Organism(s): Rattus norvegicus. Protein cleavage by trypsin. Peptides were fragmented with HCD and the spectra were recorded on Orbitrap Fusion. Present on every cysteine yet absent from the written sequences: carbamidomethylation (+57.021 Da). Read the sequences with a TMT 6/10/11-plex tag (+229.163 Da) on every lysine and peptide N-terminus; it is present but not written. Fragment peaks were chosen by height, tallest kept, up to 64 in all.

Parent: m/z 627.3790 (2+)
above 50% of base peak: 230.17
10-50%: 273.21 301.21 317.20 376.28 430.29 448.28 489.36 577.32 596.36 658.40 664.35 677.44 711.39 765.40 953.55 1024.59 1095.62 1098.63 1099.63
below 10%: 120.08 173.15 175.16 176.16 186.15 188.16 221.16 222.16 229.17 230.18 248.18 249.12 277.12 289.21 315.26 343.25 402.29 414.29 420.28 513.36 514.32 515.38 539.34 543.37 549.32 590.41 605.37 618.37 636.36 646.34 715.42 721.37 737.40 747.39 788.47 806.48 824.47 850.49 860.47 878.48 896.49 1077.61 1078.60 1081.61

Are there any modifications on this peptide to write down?
The answer is no.

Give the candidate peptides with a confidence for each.
#1 AFESTLK, 99%

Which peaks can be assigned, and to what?
y1 +K 376.28, y2 +L 489.36, y3 +T 590.41, y4 +S 677.44, y5 +E 806.48, y6 +F 953.55, b1 +A 301.21, b2 +F 448.28, b3 +E 577.32, b4 +S 664.35, b5 +T 765.40, b6 +L 878.48, y5-H2O 788.47, b4-H2O 646.34, b5-H2O 747.39, b6-H2O 860.47, a1 273.21, a2 420.28, a3 549.32, a4 636.36, a5 737.40, a6 850.49, p-H2O++ 618.37, int(FE-CO) 249.12, int(FE) 277.12, Imm-F 120.08, cleaved tag 230.17

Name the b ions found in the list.
b1, b2, b3, b4, b5 and b6.

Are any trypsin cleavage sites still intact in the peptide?
Missed sites: 0.

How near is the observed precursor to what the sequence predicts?
The theoretical value, m/z 627.3789, yields a relative error of +0.1 ppm.

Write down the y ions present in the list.
y1, y2, y3, y4, y5 and y6.